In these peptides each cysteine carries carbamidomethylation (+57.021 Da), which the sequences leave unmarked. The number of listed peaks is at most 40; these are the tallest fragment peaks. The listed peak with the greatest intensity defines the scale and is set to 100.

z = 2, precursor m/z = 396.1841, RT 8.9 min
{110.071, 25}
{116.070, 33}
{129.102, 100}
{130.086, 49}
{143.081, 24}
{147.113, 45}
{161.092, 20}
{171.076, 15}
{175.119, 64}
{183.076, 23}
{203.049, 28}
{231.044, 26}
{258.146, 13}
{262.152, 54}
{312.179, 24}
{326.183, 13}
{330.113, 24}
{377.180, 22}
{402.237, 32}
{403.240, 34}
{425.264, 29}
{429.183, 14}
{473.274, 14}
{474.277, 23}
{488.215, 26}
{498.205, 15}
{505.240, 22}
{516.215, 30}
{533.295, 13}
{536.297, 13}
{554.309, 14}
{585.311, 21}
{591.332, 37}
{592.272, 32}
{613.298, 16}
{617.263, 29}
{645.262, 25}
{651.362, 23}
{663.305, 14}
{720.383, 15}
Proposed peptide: QSAQDSR
Estimated confidence: 0.75
Assignments:
mz,ion
175.119,y1
262.152,y2
377.180,y3
505.240,y4
663.305,y6
617.263,b6
488.215,y4-NH3

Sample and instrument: Sample from Homo sapiens. Recorded for this sample: strain: HEK293T; material: cells; genotype: control vector; treatment: control (empty vector); extract: anti-Flag immunoprecipitation. The protease here was trypsin. Precursors were fragmented using HCD; instrument: Orbitrap Fusion Lumos.